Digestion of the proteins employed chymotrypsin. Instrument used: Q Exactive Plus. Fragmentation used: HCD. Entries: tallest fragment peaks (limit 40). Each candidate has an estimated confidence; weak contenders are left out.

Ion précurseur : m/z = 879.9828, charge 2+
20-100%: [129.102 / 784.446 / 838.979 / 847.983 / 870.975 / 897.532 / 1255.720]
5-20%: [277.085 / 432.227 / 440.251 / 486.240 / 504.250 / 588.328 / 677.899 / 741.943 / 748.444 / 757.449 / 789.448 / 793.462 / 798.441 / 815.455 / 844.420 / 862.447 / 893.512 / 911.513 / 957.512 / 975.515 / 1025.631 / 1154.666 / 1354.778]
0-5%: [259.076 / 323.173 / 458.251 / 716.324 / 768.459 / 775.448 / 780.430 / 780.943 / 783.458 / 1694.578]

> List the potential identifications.
EM(ox)KVTEKIPVRHLY - high

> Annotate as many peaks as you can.
precursor-64(2+) (847.983) | y6 (784.446) | precursor-18(2+) (870.975) | y10 (1255.720) | y7 (897.532) | y8 (1025.631) | b4 (504.250) | b13(2+) (789.448) | y9 (1154.666) | b8 (975.515) | b4-64 (440.251) | y11 (1354.778) | b7 (862.447) | y13(2+) (815.455) | b7-64 (798.441) | b4-18 (486.240) | y11(2+) (677.899) | y12(2+) (741.943) | y3 (432.227) | y4 (588.328) | b8-18 (957.512) | b2 (277.085) | b7-18 (844.420) | b13-18(2+) (780.430) | b6-18 (716.324) | y13-64(2+) (783.458) | b13-17(2+) (780.943) | b2-18 (259.076)

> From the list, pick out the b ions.
b2, b4, b7, b8 and b13.

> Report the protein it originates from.
Heterogeneous nuclear ribonucleoprotein U (HNRNPU, Q00839), residues 337 to 350.

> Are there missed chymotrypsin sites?
1 (after L13).